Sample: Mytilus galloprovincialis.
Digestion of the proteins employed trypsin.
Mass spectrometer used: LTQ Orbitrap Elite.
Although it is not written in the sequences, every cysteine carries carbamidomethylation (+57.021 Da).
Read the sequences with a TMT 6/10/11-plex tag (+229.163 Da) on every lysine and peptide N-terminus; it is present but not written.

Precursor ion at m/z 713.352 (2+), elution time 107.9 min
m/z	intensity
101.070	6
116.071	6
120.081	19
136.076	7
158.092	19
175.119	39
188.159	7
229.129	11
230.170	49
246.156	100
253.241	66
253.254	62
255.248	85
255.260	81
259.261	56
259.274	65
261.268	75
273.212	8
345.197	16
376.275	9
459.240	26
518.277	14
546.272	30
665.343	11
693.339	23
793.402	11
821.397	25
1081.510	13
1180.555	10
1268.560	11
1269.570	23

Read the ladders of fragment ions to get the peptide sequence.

Precursor at m/z 713.352 and 2+, hence neutral mass 1424.689 Da.

y series, reading in from the C-terminus, initial value water plus a proton (19.018):
y1 175.119: +156.101 = R
y2 246.156: +71.037 = A
y? 1081.510: +835.354 = an unassigned stretch
Taking the last y ion from MH+ leaves 344.19 = D with the terminal +229.16

b-ion series, N-terminus onward, starting at 1.007 (a proton):
b1 345.197: +344.190 = D with the terminal +229.16
b2 459.240: +114.043 = N
b3 546.272: +87.032 = S
b4 693.339: +147.067 = F
b5 821.397: +128.058 = Q
b? 1180.555: +359.158 = an unassigned stretch
Difference between MH+ less water and the last b ion: 227.13 = possibly A + R, or L/I + N, or Q + V

Combined: DNSFQ<gap 359.158>AR. These steps give only the mass of each gap.

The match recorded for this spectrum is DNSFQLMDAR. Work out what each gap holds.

The gap of 359.158 is LMD, calculated 359.151.
Calculated mass 1424.692 Da; observed 1424.689 Da.

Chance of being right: 99%
Fragment ions: 101.07 = immonium Q, 120.08 = immonium F, 158.09 = y1-NH3, 175.12 = y1, 229.13 = y2-NH3, 230.17 = tag ion, 246.16 = y2, 345.20 = b1, 459.24 = b2, 518.28 = a3, 546.27 = b3, 665.34 = a4, 693.34 = b4, 793.40 = a5, 821.40 = b5, 1081.51 = y9, 1180.56 = b8